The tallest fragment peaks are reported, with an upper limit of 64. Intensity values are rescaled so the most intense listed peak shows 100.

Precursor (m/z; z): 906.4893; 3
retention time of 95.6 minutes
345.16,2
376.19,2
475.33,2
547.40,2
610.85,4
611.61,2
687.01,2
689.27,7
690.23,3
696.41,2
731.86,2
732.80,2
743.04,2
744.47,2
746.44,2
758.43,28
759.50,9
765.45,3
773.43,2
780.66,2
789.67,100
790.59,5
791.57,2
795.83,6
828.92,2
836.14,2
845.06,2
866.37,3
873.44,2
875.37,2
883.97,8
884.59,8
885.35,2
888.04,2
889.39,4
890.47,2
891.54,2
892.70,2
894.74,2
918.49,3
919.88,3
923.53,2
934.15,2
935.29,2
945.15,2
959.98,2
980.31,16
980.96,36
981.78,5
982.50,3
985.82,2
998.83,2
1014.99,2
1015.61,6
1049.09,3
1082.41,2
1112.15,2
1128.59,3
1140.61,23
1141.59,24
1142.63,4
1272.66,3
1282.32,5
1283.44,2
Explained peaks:
* 610.85 = b8^2
* 689.27 = b4
* 690.23 = b4 isotope
* 731.86 = b10^2
* 758.43 = y5
* 759.50 = y5 isotope
* 789.67 = b11^2
* 866.37 = b13^2
* 884.59 = y14^2
* 980.96 = b15^2
* 1140.61 = y9
Candidate sequences:
1. (tmt)-DTQDFIRDLEDPGIDPSVVK(tmt)	high
Mods: a TMT 6/10/11-plex tag on the N-terminus and a TMT 6/10/11-plex tag on K20
Calculated monoisotopic mass: 2716.4325 Da
Precursor mass error: +5.0 ppm
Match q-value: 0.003
Source protein: Dystonin (Dst, Q91ZU6)
Observed mass: 2716.446 Da

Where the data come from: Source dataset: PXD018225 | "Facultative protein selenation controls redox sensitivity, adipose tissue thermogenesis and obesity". The sample originates from Mus musculus. Proteins were digested with trypsin. Instrument = LTQ Orbitrap Velos; fragmentation = CID. Fragment tolerance: 0.5 m/z.